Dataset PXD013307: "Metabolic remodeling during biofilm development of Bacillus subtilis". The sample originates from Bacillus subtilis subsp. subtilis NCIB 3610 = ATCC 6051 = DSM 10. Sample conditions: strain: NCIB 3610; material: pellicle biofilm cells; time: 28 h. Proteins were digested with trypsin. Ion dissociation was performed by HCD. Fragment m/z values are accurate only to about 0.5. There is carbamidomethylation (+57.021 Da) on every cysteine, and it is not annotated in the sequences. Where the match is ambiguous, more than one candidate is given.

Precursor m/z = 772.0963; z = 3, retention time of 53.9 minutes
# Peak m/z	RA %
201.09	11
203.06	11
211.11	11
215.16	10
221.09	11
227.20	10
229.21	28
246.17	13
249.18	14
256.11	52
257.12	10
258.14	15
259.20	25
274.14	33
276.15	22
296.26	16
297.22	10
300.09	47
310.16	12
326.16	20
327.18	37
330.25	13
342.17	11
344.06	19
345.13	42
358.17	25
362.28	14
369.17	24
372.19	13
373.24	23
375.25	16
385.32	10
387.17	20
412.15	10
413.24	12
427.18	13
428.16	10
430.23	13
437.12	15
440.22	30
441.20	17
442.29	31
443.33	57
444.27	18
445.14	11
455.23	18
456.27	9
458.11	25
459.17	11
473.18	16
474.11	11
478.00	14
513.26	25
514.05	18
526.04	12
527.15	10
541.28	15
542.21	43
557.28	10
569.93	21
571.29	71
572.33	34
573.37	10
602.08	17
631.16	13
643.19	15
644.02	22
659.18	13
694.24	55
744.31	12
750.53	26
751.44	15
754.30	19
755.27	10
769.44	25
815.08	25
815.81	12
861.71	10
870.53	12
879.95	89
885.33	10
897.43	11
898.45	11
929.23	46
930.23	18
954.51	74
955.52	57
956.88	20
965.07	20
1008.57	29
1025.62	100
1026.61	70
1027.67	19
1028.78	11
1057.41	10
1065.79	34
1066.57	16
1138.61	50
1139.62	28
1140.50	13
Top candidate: AIDSAVEELTFIAGQK[+70.0419]PVVTR [85%]
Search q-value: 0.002
Protein: Large ribosomal subunit protein uL5 (rplE, P12877)
Protein's organism: Bacillus subtilis
Annotated peaks: 258.14 [y2-H2O], 276.15 [y2], 300.09 [b3], 358.17 [y3-NH3], 369.17 [b4-H2O], 375.25 [y3], 387.17 [b4], 458.11 [b5], 557.28 [b6], 569.93 [y10++], 571.29 [y5], 572.33 [y5 iso1], 694.24 [y12++], 750.53 [y13++], 769.44 [y6], 815.08 [y14++], 879.95 [y15++], 897.43 [y7], 929.23 [y16++], 954.51 [y8], 955.52 [y8 iso1], 1025.62 [y9], 1026.61 [y9 iso1], 1065.79 [y19++], 1138.61 [y10], 1139.62 [y10 iso1]